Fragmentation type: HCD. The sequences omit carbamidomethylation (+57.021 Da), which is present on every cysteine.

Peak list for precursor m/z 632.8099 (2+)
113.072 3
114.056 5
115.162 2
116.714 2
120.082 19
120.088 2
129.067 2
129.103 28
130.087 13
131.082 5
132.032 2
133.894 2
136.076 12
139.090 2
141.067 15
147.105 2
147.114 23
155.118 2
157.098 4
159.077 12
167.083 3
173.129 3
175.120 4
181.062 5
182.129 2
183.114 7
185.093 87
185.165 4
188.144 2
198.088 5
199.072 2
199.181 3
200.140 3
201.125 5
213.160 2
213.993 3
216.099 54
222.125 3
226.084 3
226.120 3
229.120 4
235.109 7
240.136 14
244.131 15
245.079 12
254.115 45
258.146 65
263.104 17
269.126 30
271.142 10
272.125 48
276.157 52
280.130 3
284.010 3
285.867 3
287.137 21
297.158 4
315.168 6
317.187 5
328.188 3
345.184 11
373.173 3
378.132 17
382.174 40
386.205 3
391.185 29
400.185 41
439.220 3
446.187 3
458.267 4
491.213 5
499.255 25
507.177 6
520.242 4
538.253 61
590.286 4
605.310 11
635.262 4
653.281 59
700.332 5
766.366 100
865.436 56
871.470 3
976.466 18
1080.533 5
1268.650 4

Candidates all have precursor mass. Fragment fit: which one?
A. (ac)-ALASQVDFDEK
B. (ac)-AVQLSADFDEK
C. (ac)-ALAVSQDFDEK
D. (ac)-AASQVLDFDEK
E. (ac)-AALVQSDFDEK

D
b and y ion matches: 6 for A, 6 for B, 6 for C, 13 for D and 8 for E.

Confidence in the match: 0.99
Peak identities: 147.114 y1; 276.157 y2; 391.185 y3; 538.253 y4; 653.281 y5; 766.366 y6; 865.436 y7; 1080.533 y9; 114.056 b1; 185.093 b2; 272.125 b3; 400.185 b4; 499.255 b5; 129.103 y1-H2O; 130.087 y1-NH3; 258.146 y2-H2O; 373.173 y3-H2O; 520.242 y4-H2O; 976.466 y8-NH3; 167.083 b2-H2O; 254.115 b3-H2O; 382.174 b4-H2O; 157.098 a2; 244.131 a3; 131.082 internal-AS-CO; 141.067 internal-AS-H2O; 159.077 internal-AS; 185.165 internal-VL-CO; 198.088 internal-SQ-H2O; 201.125 internal-LD-CO; 213.160 internal-VL; 216.099 internal-SQ; 229.120 internal-LD; 235.109 internal-DF-CO; 245.079 internal-DE; 263.104 internal-DF; 269.126 internal-ASQ-H2O; 287.137 internal-ASQ; 297.158 internal-SQV-H2O; 315.168 internal-SQV; 328.188 internal-VLD; 378.132 internal-DFD; 386.205 internal-ASQV; 507.177 internal-DFDE; 120.082 imm F